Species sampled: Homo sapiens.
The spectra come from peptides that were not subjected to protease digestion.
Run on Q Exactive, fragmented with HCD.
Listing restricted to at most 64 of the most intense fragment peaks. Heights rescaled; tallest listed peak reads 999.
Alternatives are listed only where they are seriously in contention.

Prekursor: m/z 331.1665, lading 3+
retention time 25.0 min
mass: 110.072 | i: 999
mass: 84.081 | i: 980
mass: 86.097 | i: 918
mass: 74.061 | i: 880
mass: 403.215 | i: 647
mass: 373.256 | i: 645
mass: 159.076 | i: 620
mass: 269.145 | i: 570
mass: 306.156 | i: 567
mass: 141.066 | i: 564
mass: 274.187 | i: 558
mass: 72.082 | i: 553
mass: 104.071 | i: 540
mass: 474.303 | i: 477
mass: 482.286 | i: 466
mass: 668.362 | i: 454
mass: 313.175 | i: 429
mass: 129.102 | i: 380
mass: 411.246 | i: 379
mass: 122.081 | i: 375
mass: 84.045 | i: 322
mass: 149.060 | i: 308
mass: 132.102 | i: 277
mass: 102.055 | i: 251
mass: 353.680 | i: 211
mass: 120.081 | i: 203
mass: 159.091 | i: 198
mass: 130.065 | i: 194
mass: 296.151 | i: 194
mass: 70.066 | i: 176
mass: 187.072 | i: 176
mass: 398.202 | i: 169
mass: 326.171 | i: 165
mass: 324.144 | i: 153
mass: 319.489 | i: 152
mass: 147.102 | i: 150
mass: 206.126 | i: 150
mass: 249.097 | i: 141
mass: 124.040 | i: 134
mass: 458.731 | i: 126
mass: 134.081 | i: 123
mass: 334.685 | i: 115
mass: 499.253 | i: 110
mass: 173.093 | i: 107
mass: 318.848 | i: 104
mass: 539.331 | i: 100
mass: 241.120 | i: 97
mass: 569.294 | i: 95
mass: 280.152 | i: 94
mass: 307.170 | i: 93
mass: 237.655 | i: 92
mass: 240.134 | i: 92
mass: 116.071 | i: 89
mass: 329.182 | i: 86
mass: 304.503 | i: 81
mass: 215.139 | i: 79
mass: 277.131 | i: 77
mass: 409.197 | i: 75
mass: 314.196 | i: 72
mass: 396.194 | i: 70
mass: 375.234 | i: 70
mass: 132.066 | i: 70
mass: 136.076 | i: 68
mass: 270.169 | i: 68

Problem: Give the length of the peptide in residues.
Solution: 8 residues.

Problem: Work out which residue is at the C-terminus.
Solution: V (valine).

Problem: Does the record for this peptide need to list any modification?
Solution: No.

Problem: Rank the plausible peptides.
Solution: GEHWAHRV
Confidence: confident, 99%
Alternative assignments: none close

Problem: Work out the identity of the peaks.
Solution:
* 72.082 = imm V
* 84.045 = imm E-H2O
* 102.055 = imm E
* 110.072 = imm H
* 159.076 = a2
* 159.091 = imm W
* 187.072 = b2
* 206.126 = y3(2+)
* 269.145 = y6(3+)
* 274.187 = y2
* 326.171 = y5-NH3(2+)
* 334.685 = y5(2+)
* 403.215 = y6(2+)
* 411.246 = y3
* 458.731 = y7-H2O(2+)
* 482.286 = y4
* 668.362 = y5